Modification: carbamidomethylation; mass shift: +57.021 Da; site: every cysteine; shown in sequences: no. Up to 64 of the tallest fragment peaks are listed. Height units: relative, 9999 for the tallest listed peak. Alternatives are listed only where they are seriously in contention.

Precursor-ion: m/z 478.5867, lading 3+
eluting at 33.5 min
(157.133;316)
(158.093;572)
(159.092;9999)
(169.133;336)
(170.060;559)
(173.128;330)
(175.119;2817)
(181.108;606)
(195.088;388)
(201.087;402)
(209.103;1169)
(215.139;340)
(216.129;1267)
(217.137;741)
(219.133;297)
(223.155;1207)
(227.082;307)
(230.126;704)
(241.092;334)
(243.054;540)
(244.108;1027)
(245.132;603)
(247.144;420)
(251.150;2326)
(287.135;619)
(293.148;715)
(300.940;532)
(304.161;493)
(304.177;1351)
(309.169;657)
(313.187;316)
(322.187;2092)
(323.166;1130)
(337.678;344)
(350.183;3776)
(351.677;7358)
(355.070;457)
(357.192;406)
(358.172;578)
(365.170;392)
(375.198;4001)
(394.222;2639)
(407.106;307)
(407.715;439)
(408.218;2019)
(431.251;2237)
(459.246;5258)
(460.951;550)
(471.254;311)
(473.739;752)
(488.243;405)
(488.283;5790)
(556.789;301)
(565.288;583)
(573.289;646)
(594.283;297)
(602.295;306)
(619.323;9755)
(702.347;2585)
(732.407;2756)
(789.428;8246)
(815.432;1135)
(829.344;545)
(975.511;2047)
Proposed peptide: HLAHWGIMLAER, probability 99%
Molecular formula: C65H100N20O15S; Precursor error: -1.0 ppm; Intensity explained: 81%; Bonds covered: 10 of 11; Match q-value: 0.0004; Observed mass: 1432.738 Da; Order taken from the database: H1-L2
Labelled peaks:
ion	m/z
immonium W	159.092
y5	619.323
y7	789.428
b6^2	351.677
y4	488.283
b4	459.246
y3	375.198
y1	175.119
y6	732.407
b6	702.347
b2	251.150
a4	431.251
b3	322.187
y8	975.511
b7^2	408.218
b3-18	304.177
a2	223.155
int AH	209.103
b7	815.432
b5^2	323.166
int WG	244.108
b8^2	473.739
int IM-28	217.137
b4^2	230.126
y2-17	287.135
int AH-28	181.108
int IM	245.132
y3-17	358.172
y1-17	158.093
y2	304.161
y3-18	357.192
int AE	201.087
y4-17	471.254
y5-17	602.295
y9^2	556.789

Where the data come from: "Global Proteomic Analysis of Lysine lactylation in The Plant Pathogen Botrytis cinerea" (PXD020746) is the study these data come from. Proteome-wide survey of lysine lactylation in the necrotrophic plant pathogen Botrytis cinerea. Mycelial proteins from a pooled set of cultures were digested, lactylated peptides were enriched with a pan anti-lactyllysine antibody and identified by LC-MS/MS; there is no comparison between conditions. Conditions of this sample: organism: Botrytis cinerea; strain: B05.10; material: mycelium; genotype: wild type; medium: YEPD; extract: anti-lactyllysine enriched tryptic peptides. Enzyme: trypsin. Fragment spectra were generated by HCD and measured on Q Exactive HF.